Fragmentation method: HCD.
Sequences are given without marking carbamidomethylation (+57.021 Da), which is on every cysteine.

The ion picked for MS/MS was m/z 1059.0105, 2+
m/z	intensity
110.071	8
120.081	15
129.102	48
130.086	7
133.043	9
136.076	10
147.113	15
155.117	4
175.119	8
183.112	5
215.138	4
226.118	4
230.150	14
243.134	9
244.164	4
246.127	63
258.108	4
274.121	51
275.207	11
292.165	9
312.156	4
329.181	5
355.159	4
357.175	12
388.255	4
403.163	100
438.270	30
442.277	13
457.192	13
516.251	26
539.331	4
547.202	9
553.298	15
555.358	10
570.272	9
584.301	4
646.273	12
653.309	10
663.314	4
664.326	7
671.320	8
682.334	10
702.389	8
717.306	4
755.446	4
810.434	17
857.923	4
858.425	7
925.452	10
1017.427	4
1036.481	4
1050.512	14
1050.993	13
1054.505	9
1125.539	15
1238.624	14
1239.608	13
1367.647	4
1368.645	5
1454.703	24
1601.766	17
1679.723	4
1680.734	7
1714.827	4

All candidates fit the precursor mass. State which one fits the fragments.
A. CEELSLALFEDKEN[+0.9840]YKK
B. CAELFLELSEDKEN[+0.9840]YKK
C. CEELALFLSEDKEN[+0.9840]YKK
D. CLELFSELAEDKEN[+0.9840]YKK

D - CLELFSELAEDKEN[+0.9840]YKK. In terms of matched b and y ions, the counts are 9 for A, 9 for B, 9 for C and 20 for D.

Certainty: almost certain
Peak labels:
- 120.081: immonium F
- 129.102: y1-18
- 130.086: y1-17
- 133.043: a1
- 136.076: immonium Y
- 147.113: y1
- 215.138: int. LE-28
- 243.134: int. LE
- 246.127: a2
- 274.121: b2
- 275.207: y2
- 292.165: int. YK
- 403.163: b3
- 438.270: y3
- 516.251: b4
- 553.298: y4
- 663.314: b5
- 664.326: y5-18
- 682.334: y5
- 810.434: y6
- 857.923: y14(2+)
- 858.425: y14(2+) isotope
- 925.452: y7
- 1036.481: y8-18
- 1054.505: y8
- 1125.539: y9
- 1238.624: y10
- 1367.647: y11
- 1368.645: y11 isotope
- 1454.703: y12
- 1601.766: y13
- 1679.723: b14
- 1680.734: b14 isotope
- 1714.827: y14